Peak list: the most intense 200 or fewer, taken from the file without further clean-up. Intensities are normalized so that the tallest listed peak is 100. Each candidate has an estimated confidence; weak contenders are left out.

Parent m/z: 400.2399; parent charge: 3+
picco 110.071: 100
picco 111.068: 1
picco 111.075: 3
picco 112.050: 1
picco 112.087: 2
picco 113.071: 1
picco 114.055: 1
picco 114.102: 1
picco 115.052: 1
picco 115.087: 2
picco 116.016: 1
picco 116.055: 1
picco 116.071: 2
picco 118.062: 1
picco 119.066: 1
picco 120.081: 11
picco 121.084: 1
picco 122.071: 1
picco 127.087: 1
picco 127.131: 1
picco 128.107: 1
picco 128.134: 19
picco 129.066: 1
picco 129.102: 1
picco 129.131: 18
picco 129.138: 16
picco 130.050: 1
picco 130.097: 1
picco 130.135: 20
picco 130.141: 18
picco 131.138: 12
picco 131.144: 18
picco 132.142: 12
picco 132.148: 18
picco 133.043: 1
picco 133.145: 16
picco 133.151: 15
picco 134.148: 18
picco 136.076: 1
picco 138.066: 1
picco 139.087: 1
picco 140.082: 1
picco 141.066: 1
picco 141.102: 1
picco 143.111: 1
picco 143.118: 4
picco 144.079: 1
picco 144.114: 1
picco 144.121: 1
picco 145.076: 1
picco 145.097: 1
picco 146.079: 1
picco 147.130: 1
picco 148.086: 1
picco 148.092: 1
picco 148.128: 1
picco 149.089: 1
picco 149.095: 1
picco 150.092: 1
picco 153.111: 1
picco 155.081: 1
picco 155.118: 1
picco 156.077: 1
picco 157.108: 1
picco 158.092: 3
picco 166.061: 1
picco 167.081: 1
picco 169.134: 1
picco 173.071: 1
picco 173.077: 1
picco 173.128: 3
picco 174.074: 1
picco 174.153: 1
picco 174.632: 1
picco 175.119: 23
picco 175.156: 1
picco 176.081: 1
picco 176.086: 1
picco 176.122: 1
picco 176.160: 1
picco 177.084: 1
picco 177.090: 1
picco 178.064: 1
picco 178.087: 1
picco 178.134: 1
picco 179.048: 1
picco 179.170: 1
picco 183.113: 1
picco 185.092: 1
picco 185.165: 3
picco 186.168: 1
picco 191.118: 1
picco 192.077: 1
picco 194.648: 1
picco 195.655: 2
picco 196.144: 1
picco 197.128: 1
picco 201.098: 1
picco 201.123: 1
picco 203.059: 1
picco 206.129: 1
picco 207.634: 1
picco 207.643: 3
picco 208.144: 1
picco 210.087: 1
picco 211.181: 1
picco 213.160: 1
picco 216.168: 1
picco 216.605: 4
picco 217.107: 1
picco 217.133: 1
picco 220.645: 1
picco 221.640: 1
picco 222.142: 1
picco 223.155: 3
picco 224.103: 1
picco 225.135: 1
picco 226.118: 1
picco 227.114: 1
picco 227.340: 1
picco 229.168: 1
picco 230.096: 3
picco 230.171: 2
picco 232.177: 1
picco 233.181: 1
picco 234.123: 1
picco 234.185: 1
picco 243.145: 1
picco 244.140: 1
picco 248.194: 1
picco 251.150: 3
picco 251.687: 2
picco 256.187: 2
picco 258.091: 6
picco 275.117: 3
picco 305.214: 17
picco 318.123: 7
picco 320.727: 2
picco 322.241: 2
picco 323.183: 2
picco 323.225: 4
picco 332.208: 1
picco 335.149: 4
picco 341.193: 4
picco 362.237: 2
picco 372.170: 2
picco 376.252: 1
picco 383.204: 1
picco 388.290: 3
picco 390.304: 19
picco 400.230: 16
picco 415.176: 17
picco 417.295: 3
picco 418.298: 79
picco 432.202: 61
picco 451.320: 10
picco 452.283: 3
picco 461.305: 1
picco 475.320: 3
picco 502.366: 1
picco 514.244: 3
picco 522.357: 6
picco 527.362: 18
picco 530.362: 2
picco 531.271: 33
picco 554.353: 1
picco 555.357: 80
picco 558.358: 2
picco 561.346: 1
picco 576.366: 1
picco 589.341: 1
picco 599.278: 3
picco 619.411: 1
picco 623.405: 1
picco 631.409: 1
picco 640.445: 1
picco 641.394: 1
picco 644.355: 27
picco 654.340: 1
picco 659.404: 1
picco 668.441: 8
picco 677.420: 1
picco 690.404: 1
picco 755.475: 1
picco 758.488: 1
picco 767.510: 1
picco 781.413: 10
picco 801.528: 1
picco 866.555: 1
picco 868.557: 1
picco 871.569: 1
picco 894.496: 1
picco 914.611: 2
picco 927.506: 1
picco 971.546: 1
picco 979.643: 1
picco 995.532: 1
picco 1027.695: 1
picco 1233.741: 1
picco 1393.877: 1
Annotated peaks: y1 175.119, y2 335.149, y3 432.202, y3++ 216.605, y4 531.271, y5 644.355, y6 781.413, b1 418.298, b2 555.357, b3 668.441, b4 767.510, y1-H2O 157.108, y1-NH3 158.092, y2-NH3 318.123, y3-NH3 415.176, y4-NH3 514.244, a1 390.304, a2 527.362, a3 640.445, internal VP-CO 169.134, internal LV-CO 185.165, internal VP 197.128, internal LV 213.160, internal HL-CO 223.155, internal PC(cam)-CO 230.096, internal HL 251.150, internal PC(cam) 258.091, imm. H 110.071, imm. R-NH3 112.087, imm. C(cam) 133.043, tag ion 305.214, tag reporter 127.131, tag reporter 128.134, tag reporter 129.131, tag reporter 129.138, tag reporter 130.135, tag reporter 130.141, tag reporter 131.138, tag reporter 131.144, tag reporter 132.142, tag reporter 132.148, tag reporter 133.145, tag reporter 133.151, tag reporter 134.148, imm. H isotope 111.075, internal LV-CO isotope 186.168, y3++ isotope 217.107
Likeliest peptide: (tmtpro)-IHLVPC(cam)R (0.99)
Mass error: +0.2 ppm | Explained intensity: 82% | Bonds covered: 6 of 6 | Precursor neutral mass: 1197.698 Da | Residues whose order the peaks leave open: none

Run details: Taxon: Rattus norvegicus. Conditions of this sample: material: hippocampus; time: aged (70 weeks old at start); tmt mix: ethanol gavage and water gavage rats; fraction: 14. Enzyme used for proteolysis: trypsin. Instrument: Q Exactive HF.